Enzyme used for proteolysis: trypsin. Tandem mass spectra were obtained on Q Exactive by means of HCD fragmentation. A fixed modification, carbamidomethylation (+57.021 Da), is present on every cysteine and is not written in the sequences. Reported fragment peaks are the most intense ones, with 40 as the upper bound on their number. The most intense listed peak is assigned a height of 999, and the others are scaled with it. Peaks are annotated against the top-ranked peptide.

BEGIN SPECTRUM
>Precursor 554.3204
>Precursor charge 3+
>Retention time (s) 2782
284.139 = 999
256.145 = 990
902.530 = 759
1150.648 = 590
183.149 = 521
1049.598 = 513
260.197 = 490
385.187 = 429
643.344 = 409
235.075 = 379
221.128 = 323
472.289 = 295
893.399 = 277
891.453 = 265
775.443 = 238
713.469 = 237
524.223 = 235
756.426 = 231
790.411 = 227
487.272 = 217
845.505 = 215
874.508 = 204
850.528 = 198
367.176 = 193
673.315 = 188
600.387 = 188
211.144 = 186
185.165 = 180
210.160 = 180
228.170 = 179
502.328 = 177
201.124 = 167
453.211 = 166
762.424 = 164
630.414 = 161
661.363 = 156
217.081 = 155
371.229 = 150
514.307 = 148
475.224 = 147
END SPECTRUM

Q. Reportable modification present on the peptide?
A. No.

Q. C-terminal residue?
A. That is lysine (K).

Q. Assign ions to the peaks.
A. y2 260.20; y4 502.33; y5 630.41; y8 845.51; y9 902.53; y10 1049.60; y11 1150.65; b2 228.17; y3-H2O 371.23; b2-H2O 210.16; b2-NH3 211.14; internal PWT-H2O 367.18; internal PWT 385.19

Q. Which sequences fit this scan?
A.
  KVPWTFGGGTKLEIK: 99%

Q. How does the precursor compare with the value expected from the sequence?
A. Computed m/z 554.3189, giving +2.7 ppm error.

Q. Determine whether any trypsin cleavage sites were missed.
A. Cleavage was missed after K1 and K11, for a total of 2.

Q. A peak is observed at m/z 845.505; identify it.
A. m/z 845.505: y8, the last 8 residues (GGTKLEIK), charge 1+.